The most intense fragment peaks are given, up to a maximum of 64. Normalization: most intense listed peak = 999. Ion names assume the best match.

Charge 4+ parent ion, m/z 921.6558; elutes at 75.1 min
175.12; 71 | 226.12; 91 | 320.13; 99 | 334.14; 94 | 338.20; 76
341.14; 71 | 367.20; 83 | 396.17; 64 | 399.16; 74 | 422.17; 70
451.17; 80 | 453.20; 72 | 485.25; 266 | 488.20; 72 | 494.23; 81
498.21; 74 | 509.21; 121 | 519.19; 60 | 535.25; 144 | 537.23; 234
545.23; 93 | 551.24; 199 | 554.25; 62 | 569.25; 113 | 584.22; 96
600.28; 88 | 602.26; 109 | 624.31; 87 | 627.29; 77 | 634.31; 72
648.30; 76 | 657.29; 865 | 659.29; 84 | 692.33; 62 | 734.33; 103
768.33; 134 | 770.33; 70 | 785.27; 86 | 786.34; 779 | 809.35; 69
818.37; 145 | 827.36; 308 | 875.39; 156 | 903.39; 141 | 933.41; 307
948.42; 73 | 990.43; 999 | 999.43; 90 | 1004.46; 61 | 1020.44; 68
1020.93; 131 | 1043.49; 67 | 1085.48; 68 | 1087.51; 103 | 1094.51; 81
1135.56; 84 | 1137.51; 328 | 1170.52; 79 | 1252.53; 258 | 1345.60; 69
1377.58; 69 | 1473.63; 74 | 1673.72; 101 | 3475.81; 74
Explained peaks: 175.12 (y1 +R), 485.25 (y3 +FY), 600.28 (y4 +D), 657.29 (y5 +G), 786.34 (y6 +E), 933.41 (y7 +F), 990.43 (y8 +G), 1137.51 (y9 +F), 569.25 (y9 2+), 1252.53 (y10 +D), 1020.44 (y19 2+), 545.23 (b6), 602.26 (b7 +G), 770.33 (b9 +PA), 827.36 (b10 +G), 1377.58 (b16), 768.33 (y6-H2O), 399.16 (b5-H2O), 809.35 (b10-H2O), 226.12 (int. GPA), 367.20 (int. PP[Oxidation]GV), 494.23 (int. P[Oxidation]P[Oxidation]GPP[Oxidation]), 535.25 (int. P[Oxidation]GPP[Oxidation]GP), 551.24 (int. P[Oxidation]P[Oxidation]GPP[Oxidation]G)
Likeliest peptide: GSQGSQGPAGP[Oxidation]P[Oxidation]GPP[Oxidation]GPP[Oxidation]GPP[Oxidation]GVSGGGYDFGFEGDFYR (10%); or GSQGSQGPAGPP[Oxidation]GP[Oxidation]P[Oxidation]GPP[Oxidation]GPP[Oxidation]GVSGGGYDFGFEGDFYR (10%); or GSQGSQGPAGPP[Oxidation]GPP[Oxidation]GP[Oxidation]P[Oxidation]GPP[Oxidation]GVSGGGYDFGFEGDFYR (10%)
Positional isomers that this scan does not fully resolve.
Measured neutral mass: 3682.594 Da

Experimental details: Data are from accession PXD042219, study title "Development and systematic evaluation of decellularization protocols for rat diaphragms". Species: Rattus norvegicus. The digestion used trypsin. Data acquired on impact II.